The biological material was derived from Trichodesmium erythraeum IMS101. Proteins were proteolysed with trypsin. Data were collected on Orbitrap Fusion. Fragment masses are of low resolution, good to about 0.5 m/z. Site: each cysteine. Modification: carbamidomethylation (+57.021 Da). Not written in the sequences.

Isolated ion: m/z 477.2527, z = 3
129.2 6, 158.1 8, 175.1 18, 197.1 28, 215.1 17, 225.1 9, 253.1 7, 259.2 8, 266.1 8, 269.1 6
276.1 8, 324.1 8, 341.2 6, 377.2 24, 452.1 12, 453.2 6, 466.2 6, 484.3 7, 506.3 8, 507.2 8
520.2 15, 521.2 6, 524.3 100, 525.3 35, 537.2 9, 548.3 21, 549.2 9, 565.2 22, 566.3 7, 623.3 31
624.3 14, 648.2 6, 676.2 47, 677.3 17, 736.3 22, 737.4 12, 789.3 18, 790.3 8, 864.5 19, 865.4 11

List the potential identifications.
ELADHQIVFTTR [0.99]

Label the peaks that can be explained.
175.1 [y1], 276.1 [y2], 377.2 [y3], 524.3 [y4], 623.3 [y5], 736.3 [y6], 864.5 [y7], 566.3 [b5], 158.1 [y1-NH3], 259.2 [y2-NH3], 506.3 [y4-H2O], 225.1 [b2-H2O], 548.3 [b5-H2O], 676.2 [b6-H2O], 215.1 [a2], 525.3 [y4+i], 549.2 [b5-H2O+i], 624.3 [y5+i], 677.3 [b6-H2O+i], 737.4 [y6+i], 865.4 [y7+i]

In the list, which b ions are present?
b5.

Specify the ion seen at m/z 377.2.
The peak at m/z 377.2 is the ion y3, which here means the last 3 residues (TTR), charge 1+.